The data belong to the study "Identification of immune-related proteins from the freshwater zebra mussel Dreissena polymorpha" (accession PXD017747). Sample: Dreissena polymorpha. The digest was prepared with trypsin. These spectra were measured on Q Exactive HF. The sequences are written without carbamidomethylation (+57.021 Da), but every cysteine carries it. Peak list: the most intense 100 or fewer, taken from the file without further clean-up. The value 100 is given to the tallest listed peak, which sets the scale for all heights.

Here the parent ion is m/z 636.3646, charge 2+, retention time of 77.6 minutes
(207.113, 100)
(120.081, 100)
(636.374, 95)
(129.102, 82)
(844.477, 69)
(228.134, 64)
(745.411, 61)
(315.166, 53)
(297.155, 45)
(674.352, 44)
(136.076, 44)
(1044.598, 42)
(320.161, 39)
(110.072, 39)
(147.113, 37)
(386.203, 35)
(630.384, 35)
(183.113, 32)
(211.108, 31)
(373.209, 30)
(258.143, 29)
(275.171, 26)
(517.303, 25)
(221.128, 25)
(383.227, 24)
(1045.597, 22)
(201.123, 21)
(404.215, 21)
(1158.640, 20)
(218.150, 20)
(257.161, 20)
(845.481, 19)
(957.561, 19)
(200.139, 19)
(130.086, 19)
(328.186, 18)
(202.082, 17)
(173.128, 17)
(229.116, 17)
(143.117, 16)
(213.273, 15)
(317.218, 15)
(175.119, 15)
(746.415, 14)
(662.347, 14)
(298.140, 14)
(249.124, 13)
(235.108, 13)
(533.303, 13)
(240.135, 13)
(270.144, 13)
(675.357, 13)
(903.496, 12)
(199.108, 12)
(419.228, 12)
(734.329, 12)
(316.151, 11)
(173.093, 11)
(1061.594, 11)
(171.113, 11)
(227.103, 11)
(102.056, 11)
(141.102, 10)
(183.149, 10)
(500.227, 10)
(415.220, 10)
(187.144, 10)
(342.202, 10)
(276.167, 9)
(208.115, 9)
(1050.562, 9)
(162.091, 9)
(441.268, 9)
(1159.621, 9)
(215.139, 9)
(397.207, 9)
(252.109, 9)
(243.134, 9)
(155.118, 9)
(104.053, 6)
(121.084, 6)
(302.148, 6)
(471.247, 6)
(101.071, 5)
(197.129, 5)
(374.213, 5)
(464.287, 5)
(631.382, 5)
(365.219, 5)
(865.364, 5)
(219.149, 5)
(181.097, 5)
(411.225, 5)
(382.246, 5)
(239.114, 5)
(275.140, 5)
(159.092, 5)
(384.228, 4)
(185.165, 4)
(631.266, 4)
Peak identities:
y1: 147.11
y2: 275.17
y3: 404.22
y4: 517.30
y5: 630.38
y6: 745.41
y6^2: 373.21
y7: 844.48
y8: 957.56
y9: 1044.60
y10: 1158.64
b2: 228.13
b3: 315.17
y1-H2O: 129.10
y1-NH3: 130.09
y2-H2O: 257.16
y2-NH3: 258.14
y3-H2O: 386.20
b2-NH3: 211.11
b3-H2O: 297.16
b3-NH3: 298.14
b4-NH3: 411.23
a2: 200.14
internal LVN[+0.9840]: 328.19
internal N[+0.9840]LL: 342.20
internal SLVN[+0.9840]: 415.22
internal N[+0.9840]LLE: 471.25
imm Q: 101.07
imm E: 102.06
y5 isotope: 631.38
y6 isotope: 746.42
y7 isotope: 845.48
y9 isotope: 1045.60
Candidates, best first:
  INSLVN[+0.9840]LLEQK	very strong, 99%
Mods: deamidation on N6; Calculated monoisotopic mass: 1270.7133 Da; Error: +1.1 ppm; Share of listed intensity explained: 45%; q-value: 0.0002; Protein match: C1q domain-containing protein (DPMN_104995, A0A9D4K0J0); Protein positions: 12-22